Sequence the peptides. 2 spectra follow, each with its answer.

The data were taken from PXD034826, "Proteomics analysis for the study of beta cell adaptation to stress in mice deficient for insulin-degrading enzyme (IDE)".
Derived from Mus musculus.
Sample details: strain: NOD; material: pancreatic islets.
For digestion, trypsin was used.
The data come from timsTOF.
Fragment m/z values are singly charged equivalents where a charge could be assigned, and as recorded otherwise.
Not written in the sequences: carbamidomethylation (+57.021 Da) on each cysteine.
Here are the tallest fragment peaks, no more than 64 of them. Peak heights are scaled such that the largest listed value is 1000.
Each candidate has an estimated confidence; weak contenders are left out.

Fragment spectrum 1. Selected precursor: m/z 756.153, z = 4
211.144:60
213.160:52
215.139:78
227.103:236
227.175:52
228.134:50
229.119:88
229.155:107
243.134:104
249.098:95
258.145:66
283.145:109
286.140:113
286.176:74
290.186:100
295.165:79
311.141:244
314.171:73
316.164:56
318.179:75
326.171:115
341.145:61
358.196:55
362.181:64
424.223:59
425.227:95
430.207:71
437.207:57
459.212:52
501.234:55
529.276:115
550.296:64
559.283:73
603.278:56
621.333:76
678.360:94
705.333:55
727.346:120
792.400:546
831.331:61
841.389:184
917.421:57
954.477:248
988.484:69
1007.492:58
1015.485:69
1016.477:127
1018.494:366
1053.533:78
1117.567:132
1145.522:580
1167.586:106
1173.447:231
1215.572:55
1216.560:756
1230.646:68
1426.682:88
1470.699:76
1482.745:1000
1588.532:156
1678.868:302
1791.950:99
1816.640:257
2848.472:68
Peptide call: HIADLAGNPEVILPVPAFNVINGGSHAGNK
Confidence: confident, 99%
Modified residues: none
Theoretical neutral mass: 3020.5832 Da
Backbone bonds with an ion: 16 of 29
Annotation:
211.144  int LP
213.160  int VI
227.103  int PE
227.175  int IL
228.134  int IN
229.119  int DL
316.164  int PAF
318.179  y3
326.171  int PEV
341.145  int NPE
430.207  int PAFN
437.207  b4
501.234  b10-NH3^2
529.276  int PAFNV
550.296  b5
559.283  b11^2
621.333  b6
678.360  b7
727.346  y8
792.400  b8
841.389  y9
954.477  y10
1018.494  b10
1053.533  y11
1117.567  b11
1167.586  y12
1230.646  b12
1482.745  y15
1678.868  y17
1791.950  y18

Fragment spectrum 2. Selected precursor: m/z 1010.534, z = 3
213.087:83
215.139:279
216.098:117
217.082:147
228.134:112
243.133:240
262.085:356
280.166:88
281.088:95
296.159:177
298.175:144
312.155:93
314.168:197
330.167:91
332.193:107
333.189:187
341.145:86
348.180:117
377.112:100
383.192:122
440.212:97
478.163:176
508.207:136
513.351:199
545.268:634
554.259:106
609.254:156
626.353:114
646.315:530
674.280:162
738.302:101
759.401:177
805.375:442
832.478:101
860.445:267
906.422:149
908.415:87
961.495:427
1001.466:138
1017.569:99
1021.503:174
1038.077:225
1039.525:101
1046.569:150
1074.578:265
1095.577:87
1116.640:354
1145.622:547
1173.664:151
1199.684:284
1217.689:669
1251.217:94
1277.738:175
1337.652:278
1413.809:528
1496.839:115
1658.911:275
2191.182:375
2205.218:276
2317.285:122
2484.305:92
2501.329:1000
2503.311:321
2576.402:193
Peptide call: ELASQPDVDGFLVGGASLKPEFVDIINAK
Confidence: fairly confident, 90%
Modified residues: none
Theoretical neutral mass: 3028.5757 Da
Backbone bonds with an ion: 7 of 28
Annotation:
215.139  a2
216.098  int GAS
243.133  b2
296.159  b3-H2O
312.155  int PDV
314.168  b3
332.193  y3
341.145  int QPD
383.192  b4-H2O
440.212  int QPDV
1038.077  y20^2
1145.622  y10
1658.911  y16
2484.305  y24-NH3
2501.329  y24